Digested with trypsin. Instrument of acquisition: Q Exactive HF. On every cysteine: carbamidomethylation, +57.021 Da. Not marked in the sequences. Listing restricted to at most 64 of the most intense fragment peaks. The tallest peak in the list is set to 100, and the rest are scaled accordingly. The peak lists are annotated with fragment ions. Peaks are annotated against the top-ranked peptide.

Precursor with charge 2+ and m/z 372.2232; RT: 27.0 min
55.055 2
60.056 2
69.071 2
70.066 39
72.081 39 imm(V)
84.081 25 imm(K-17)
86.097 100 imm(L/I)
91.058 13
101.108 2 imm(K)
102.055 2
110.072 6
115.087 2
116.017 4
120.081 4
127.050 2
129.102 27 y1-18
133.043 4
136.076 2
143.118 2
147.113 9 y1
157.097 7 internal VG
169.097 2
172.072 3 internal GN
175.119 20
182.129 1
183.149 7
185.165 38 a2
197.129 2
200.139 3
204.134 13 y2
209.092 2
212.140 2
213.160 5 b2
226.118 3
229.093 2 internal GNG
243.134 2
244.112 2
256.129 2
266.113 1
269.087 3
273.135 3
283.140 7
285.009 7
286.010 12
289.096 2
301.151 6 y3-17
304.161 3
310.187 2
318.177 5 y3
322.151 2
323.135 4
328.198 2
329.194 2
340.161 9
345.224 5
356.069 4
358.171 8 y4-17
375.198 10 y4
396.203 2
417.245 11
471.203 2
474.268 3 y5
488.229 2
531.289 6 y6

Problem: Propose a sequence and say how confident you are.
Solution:
* LVGVGNGK (confident)

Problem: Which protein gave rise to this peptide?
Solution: Ras-related protein SEC4 (SEC4, P07560), residues 189 to 196.

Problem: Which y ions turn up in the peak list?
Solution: y1, y2, y3, y4, y5 and y6.

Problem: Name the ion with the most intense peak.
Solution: The ion at m/z 86.097 is imm(L/I), corresponding to the immonium ion of leucine or isoleucine.